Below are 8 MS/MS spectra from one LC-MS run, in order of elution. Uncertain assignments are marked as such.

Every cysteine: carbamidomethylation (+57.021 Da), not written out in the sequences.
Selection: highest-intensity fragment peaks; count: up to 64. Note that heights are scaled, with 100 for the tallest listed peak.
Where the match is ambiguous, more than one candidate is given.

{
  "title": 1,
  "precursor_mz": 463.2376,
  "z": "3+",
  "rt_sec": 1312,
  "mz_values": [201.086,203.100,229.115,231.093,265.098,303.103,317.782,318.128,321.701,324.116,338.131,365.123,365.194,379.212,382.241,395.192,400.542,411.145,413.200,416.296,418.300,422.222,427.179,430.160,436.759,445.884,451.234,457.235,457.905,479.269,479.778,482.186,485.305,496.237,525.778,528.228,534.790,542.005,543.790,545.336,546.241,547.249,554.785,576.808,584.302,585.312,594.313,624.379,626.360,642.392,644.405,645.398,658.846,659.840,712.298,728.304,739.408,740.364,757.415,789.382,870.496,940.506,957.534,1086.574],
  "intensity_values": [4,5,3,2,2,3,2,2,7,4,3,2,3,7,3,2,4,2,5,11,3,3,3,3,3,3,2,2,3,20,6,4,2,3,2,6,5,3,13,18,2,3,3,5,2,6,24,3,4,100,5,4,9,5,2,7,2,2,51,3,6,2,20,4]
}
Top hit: AETESIDPEKLR [high, 99%]
Precursor mass error: -5.8 ppm; From protein: Portal protein (11, Q9B0B0); Protein's organism: Mycobacterium phage; Neutral mass: 1386.691 Da
Fragment matches:
201.086 → b2
229.115 → ID internal
318.128 → TES internal
321.701 → y5++
379.212 → y6++
413.200 → SIDP internal
416.296 → y3
457.235 → p-H2O+++
479.269 → y8++
534.790 → y9-H2O++
543.790 → y9++
545.336 → y4
585.312 → y10-H2O++
594.313 → y10++
624.379 → y5-H2O
642.392 → y5
728.304 → b7-H2O
739.408 → y6-H2O
757.415 → y6
870.496 → y7
940.506 → y8-NH3
957.534 → y8
1086.574 → y9

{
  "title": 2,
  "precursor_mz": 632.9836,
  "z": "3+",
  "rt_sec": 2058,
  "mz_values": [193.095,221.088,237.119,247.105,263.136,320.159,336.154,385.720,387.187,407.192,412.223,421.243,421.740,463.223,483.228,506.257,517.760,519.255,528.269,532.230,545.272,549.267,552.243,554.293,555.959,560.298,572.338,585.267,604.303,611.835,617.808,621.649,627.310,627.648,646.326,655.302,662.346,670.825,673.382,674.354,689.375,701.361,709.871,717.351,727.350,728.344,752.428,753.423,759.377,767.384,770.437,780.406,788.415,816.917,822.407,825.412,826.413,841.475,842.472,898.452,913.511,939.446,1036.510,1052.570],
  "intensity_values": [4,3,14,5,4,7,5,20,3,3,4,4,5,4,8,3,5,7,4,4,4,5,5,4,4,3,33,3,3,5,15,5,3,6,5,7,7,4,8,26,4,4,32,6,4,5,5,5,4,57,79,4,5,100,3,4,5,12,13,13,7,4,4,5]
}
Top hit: TYVDAIAERQELEGFR [fairly high, 90%]
Precursor mass error: -4.6 ppm; From protein: Portal protein (11, Q9B0B0); Protein's organism: Mycobacterium phage; Neutral mass: 1895.929 Da
Fragment matches:
247.105 → b2-H2O
263.136 → YV internal
604.303 → y5-NH3
617.808 → y10++
627.310 → p-NH3+++
627.648 → p-NH3+++ M+1
674.354 → y11++
701.361 → y12-NH3++
709.871 → y12++
767.384 → y13++
816.917 → y14++
898.452 → y15++
Probable second peptide in the scan: GYVYTAAVGTAAPTPSQLK, charge 3, m/z 632.33; its peaks: b3 320.159, y5 572.338, b6 655.302, y6 673.382, y7 770.437, b8 825.412, y8 841.475

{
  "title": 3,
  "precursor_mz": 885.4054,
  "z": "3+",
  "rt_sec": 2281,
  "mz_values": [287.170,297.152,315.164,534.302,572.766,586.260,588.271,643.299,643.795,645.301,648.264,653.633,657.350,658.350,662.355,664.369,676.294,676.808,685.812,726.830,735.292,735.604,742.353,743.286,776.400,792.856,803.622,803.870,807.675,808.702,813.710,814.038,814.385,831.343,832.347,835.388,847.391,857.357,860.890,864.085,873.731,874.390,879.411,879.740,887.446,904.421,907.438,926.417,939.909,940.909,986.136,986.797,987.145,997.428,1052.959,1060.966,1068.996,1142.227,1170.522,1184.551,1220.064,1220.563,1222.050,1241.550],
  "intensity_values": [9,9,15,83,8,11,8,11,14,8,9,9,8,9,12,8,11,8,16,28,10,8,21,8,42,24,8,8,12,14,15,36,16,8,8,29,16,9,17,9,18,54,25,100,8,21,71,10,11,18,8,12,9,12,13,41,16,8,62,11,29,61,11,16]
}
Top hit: NTVGM(ox)ESLHWPTTNYMNQPYVR [high, 99%]
Precursor mass error: -4.1 ppm; From protein: Minor tail protein (30, Q9B091); Protein's organism: Mycobacterium phage; Neutral mass: 2653.194 Da
Fragment matches:
287.170 → a3
297.152 → b3-H2O
315.164 → b3
534.302 → y4
586.260 → b10++
643.299 → y10++
643.795 → y10++ M+1
648.264 → b6
662.355 → y5
676.294 → b12-H2O++
676.808 → b12-NH3++
726.830 → b13-H2O++
735.292 → b7
742.353 → y12++
776.400 → y6
792.856 → b14++
813.710 → y20+++
814.038 → y20+++ M+1
831.343 → b8-NH3
832.347 → b8-NH3 M+1
835.388 → y13++
847.391 → y21+++
874.390 → b15++
879.411 → p-H2O+++
879.740 → p-NH3+++
907.438 → y7
939.909 → b16++
1060.966 → b18++
1170.522 → y19++
1184.551 → y9
1220.064 → y20++
1220.563 → y20++ M+1

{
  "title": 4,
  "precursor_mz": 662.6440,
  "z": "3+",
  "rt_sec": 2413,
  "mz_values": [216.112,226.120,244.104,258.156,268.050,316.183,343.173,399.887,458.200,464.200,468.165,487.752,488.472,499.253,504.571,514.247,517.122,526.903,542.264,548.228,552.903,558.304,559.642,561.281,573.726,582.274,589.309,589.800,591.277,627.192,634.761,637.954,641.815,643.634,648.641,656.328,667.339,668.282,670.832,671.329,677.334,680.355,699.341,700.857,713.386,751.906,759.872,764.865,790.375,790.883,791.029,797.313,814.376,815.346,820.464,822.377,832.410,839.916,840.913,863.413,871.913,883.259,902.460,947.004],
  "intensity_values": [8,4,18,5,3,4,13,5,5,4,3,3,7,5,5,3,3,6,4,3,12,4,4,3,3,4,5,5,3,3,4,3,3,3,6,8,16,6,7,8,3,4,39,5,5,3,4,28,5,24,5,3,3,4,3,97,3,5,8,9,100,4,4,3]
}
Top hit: GWVDMGYTIVEREQM(ox)R [fairly high, 90%]
Precursor mass error: -1.7 ppm; From protein: Portal protein (11, Q9B0B0); Protein's organism: Mycobacterium phage; Neutral mass: 1984.910 Da
Fragment matches:
216.112 → a2
244.104 → b2
258.156 → y2-CH4SO
343.173 → b3
458.200 → b4
589.309 → y9++
643.634 → y15+++
670.832 → y10++
671.329 → y10++ M+1
699.341 → y11++
764.865 → y12++
790.375 → y13-CH4SO++
822.377 → y13++
839.916 → y14-CH4SO++
871.913 → y14++

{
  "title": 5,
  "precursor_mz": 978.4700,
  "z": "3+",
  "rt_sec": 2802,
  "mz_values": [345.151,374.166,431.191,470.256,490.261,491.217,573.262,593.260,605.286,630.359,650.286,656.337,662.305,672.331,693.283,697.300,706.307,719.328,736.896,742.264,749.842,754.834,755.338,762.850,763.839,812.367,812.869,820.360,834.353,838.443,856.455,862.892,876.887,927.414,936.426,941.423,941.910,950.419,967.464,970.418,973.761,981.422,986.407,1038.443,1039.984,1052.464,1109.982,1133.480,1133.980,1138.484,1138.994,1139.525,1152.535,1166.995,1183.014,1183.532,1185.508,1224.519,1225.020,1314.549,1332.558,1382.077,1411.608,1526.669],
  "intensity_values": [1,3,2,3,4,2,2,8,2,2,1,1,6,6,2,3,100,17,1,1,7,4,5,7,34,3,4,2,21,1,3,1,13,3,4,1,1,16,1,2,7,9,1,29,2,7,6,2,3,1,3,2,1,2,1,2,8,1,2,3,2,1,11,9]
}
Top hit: SPATLWTVPDYKLDLDEDEDPSLGTR [low, 60%]
Neutral mass: 2932.388 Da
Fragment matches:
470.256 → b5
630.359 → y6
656.337 → b6
736.896 → b13++
838.443 → b8-H2O
856.455 → b8
1139.525 → y20++
1152.535 → b20++

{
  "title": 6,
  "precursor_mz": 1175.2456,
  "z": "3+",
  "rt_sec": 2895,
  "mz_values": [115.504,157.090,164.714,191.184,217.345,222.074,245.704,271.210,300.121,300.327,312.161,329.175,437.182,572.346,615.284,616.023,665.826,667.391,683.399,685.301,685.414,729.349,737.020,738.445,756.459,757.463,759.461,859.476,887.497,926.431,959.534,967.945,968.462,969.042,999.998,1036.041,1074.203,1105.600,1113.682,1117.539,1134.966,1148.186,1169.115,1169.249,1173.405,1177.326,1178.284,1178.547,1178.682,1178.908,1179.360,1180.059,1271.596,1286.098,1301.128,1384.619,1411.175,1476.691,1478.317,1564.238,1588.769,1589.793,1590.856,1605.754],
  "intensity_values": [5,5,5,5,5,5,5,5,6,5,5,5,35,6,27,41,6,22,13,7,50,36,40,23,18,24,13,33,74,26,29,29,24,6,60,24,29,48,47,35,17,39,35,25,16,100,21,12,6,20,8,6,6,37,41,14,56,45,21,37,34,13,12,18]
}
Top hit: TKVATAIAMAFDNAALHGTNAPSAFQGYLDQSNK [low, 60%]
Neutral mass: 3522.715 Da
Fragment matches:
685.414 → b7
738.445 → b8-H2O
756.459 → b8
887.497 → b9
967.945 → y18++
999.998 → b20++
1105.600 → b11
1169.249 → p-H2O+++
1384.619 → y26++
1476.691 → y28++
1588.769 → b31++

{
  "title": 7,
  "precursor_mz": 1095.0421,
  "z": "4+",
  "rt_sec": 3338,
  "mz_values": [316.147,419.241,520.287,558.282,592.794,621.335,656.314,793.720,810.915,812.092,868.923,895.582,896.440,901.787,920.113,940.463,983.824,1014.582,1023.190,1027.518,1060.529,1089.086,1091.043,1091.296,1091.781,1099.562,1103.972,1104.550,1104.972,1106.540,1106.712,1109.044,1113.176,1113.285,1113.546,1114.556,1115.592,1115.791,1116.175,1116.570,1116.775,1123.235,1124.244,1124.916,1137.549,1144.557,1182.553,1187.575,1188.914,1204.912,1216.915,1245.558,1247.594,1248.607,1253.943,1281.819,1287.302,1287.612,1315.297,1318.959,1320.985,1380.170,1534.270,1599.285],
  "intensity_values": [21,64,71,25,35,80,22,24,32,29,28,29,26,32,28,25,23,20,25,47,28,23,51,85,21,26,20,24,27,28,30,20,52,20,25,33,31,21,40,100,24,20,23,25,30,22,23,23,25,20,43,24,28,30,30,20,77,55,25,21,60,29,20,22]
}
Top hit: WTHTLLDDTVEPVLNGSVDANGRPLFVESTYESLTTPFR [low, 60%]
Neutral mass: 4376.139 Da
Fragment matches:
419.241 → y3
520.287 → y4
621.335 → y5
656.314 → b11++
810.915 → b14++
896.440 → b16++
1113.546 → y9
1114.556 → y9 M+1

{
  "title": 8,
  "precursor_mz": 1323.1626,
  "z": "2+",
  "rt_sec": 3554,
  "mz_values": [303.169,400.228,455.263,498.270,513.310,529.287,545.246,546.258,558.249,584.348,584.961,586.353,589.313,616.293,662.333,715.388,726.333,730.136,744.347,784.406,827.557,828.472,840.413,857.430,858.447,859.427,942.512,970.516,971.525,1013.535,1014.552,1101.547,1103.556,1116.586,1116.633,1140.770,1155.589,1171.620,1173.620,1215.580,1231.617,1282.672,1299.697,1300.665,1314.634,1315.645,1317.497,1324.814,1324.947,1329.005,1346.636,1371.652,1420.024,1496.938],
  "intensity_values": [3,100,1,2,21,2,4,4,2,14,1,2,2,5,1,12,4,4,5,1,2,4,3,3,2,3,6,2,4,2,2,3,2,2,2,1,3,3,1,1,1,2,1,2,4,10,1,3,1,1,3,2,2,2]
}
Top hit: SVTDAAAQILMNMQGTANLMAIPQR [high, 99%]
Precursor mass error: -1.1 ppm; From protein: Portal protein (11, Q9B0B0); Protein's organism: Mycobacterium phage; Neutral mass: 2644.311 Da
Fragment matches:
400.228 → y3
513.310 → y4
584.348 → y5
616.293 → b7
715.388 → y6
726.333 → b8-H2O
744.347 → b8
828.472 → y7
840.413 → b9-NH3
857.430 → b9
942.512 → y8
970.516 → b10
1101.547 → b11
1171.620 → y11
1314.634 → p-NH3++
1346.636 → b13

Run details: Organism: Mycobacterium phage Bxb1. Conditions of this sample: material: purified phage particles; extract: SDS lysate, S-trap tryptic digest. The peptides come from proteins digested with trypsin. Spectra from timsTOF Pro 2.